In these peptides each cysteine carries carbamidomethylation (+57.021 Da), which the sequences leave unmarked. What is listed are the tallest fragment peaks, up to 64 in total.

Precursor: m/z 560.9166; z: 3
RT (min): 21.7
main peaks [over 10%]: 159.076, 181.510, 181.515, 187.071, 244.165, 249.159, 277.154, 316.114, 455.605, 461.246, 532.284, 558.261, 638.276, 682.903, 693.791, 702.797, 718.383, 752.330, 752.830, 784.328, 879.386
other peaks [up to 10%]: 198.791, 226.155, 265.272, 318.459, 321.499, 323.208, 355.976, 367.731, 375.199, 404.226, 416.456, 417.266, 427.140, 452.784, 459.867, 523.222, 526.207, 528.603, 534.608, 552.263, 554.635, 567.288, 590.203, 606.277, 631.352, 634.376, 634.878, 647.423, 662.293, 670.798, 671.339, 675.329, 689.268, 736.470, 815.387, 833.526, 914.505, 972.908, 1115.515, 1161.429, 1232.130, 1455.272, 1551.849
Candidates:
1) IYECHVGM[Oxidation]SSQEPK, 0.99
Molecular formula: C70H109N19O25S2
Mass error: -0.2 ppm
Explained intensity: 53%
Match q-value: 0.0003
Protein match: 1,4-alpha-glucan branching enzyme (CHLRE_06g270100v5, A0A2K3DNA7)
Location: 326-339
Precursor neutral mass: 1679.728 Da
Order not shown by the fragments: H5-V6, G7-M8, S9-E12, P13-K14
Fragment ions:
244.165: y2
675.329: y6
879.386: y8
1115.515: y10
558.261: y10^2+
638.276: y11^2+
702.797: y12^2+
784.328: y13^2+
523.222: y13^3+
277.154: b2
226.155: y2-H2O
815.387: y8-CH4SO
606.277: y11-CH4SO^2+
670.798: y12-CH4SO^2+
693.791: y12-H2O^2+
752.330: y13-CH4SO^2+
249.159: a2
427.140: int. ECH
526.207: int. ECHV
590.203: int. YECH
752.830: y13-CH4SO^2+ isotope
Likely interfering peptide: DAEPPKKPVSVAGSAAR, 3+, precursor 560.64. Ions: b2 187.071, b3 316.114, y4 404.226, y5 461.246, y6 532.284, y7 631.352, y8 718.383, y10 914.505

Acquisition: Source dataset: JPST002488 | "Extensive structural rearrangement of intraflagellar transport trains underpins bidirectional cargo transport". The sample was sourced from Chlamydomonas reinhardtii. Conditions of this sample: strain: CC-4422 (dhc1b-3, mt+); genotype: dhc1b-3 temperature-sensitive dynein-2 heavy chain mutant; material: cilia; treatment: 34 °C for 10 hours, in situ DSSO cross-linking; medium: Tris-acetate-phosphate (TAP); extract: DSSO cross-linked peptides, size exclusion chromatography fraction; fraction: SEC B12. Enzymatic digestion was performed using trypsin. Mass spectrometer: Orbitrap Eclipse.